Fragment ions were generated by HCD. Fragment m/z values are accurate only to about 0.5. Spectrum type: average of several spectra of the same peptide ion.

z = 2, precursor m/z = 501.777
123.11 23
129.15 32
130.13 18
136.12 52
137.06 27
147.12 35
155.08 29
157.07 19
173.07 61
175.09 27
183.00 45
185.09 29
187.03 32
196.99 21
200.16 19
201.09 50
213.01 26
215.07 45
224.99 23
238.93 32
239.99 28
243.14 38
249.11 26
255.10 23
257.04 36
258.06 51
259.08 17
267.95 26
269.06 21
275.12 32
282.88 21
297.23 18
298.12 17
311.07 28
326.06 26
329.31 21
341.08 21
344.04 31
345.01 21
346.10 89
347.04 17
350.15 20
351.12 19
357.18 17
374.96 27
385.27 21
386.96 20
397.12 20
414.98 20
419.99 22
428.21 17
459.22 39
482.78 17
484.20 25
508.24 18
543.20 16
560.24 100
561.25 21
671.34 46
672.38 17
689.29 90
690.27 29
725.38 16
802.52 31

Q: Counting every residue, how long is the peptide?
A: It has 9 residues.

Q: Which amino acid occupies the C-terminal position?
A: That is lysine (K).

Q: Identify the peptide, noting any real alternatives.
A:
  EALETIAQK	99%

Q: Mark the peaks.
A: 147.12 is y(1) | 173.07 is a(2) | 183.00 is b(2)-H2O | 201.09 is b(2) | 257.04 is y(2)-H2O | 275.12 is y(2) | 346.10 is y(3) | 459.22 is y(4) | 560.24 is y(5) | 561.25 is y(5) 13C | 689.29 is y(6) | 690.27 is y(6) 13C | 802.52 is y(7)

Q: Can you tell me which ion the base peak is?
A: The signal at m/z 560.24 is annotated y(5): the last 5 residues (TIAQK), charge 1+.